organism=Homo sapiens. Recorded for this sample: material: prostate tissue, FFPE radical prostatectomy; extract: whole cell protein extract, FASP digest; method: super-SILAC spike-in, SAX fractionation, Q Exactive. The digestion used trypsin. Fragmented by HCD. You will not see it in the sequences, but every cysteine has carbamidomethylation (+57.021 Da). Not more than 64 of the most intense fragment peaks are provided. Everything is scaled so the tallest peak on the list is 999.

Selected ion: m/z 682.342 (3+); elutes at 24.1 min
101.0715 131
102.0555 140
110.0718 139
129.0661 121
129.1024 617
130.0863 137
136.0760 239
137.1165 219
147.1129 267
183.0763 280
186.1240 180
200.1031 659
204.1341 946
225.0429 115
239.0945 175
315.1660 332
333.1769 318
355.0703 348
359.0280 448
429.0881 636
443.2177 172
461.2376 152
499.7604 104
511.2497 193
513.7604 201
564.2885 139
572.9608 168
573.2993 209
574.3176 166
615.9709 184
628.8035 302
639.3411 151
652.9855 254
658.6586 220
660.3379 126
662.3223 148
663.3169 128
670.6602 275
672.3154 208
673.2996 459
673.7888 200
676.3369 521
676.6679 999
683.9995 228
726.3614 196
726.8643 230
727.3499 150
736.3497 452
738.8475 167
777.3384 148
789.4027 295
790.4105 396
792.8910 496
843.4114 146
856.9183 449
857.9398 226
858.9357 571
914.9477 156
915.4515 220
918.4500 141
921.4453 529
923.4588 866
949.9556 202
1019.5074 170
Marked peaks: 147.1129 is y1 | 204.1341 is y2 | 333.1769 is y3 | 461.2376 is y4 | 574.3176 is y5 | 789.4027 is y7 | 918.4500 is y8 | 1019.5074 is y9 | 726.3614 is y12^2 | 790.4105 is y13^2 | 858.9357 is y14^2 | 572.9608 is y14^3 | 923.4588 is y15^2 | 615.9709 is y15^3 | 658.6586 is y16^3 | 200.1031 is b2 | 513.7604 is b8^2 | 564.2885 is b9^2 | 628.8035 is b10^2 | 672.3154 is b11^2 | 736.3497 is b12^2 | 792.8910 is b13^2 | 856.9183 is b14^2 | 921.4453 is b15^2 | 949.9556 is b16^2 | 129.1024 is y1-H2O | 130.0863 is y1-NH3 | 186.1240 is y2-H2O | 315.1660 is y3-H2O | 914.9477 is y15-NH3^2 | 183.0763 is b2-NH3 | 663.3169 is b11-H2O^2 | 727.3499 is b12-H2O^2 | 676.3369 is precursor-H2O^3 | 676.6679 is precursor-NH3^3 | 101.0715 is immonium Q | 102.0555 is immonium E | 110.0718 is immonium H | 573.2993 is y14^3+i | 726.8643 is y12^2+i | 915.4515 is y15-NH3^2+i
Rank 1: AQEHKREFTESQLQEGK
Match confidence: 0.99
Next best: none close
Modified residues: none | Elemental formula: C86H137N27O31 | Explained intensity: 71% | Protein's organism: Homo sapiens | Measured neutral mass: 2044.004 Da